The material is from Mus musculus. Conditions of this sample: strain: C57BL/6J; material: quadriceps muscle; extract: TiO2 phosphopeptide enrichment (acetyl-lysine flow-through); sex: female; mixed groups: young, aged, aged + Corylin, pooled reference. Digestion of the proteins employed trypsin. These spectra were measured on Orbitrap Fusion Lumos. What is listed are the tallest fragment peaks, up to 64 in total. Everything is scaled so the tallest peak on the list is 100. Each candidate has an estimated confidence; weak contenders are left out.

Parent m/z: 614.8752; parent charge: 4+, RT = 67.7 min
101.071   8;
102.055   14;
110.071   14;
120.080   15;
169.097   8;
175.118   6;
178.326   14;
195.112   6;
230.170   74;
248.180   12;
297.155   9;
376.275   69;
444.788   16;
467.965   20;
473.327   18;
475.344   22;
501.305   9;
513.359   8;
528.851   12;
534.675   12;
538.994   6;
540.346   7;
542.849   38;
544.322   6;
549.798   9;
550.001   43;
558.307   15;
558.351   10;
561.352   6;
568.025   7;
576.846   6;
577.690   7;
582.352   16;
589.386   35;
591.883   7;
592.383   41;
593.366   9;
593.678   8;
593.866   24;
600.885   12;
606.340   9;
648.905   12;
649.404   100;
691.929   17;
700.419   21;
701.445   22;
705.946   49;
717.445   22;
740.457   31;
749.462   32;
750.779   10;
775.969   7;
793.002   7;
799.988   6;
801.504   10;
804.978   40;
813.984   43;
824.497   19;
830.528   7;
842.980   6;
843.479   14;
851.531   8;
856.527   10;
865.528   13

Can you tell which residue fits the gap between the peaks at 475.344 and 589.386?
The distance between the peaks is 114.042, which fits the residue mass of asparagine (N), 114.043.

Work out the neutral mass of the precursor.
Applying (m/z − 1.00728) × 4 yields 2455.472 Da.

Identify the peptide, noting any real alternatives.
* [TMT6plex]-K[TMT6plex]FPGPVVNLSEIQNVK[TMT6plex] [0.99]

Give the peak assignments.
m/z 101.071: immonium Q
m/z 102.055: immonium E
m/z 120.080: immonium F
m/z 230.170: whole tag
m/z 376.275: y1
m/z 444.788: b4++
m/z 475.344: y2
m/z 542.849: b6++
m/z 589.386: y3
m/z 592.383: b7++
m/z 649.404: b8++
m/z 700.419: y4-NH3
m/z 705.946: b9++
m/z 717.445: y4
m/z 740.457: b10-H2O++
m/z 749.462: b10++
m/z 804.978: b11-H2O++
m/z 813.984: b11++
m/z 830.528: y5

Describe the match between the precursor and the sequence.
Computed m/z 614.8766, giving -2.2 ppm error.

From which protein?
Small muscular protein (Smpx, Q9DC77), residues 59 to 74.

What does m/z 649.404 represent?
That's b8++ at m/z 649.404, in other words the first 8 residues (KFPGPVVN), charge 2+.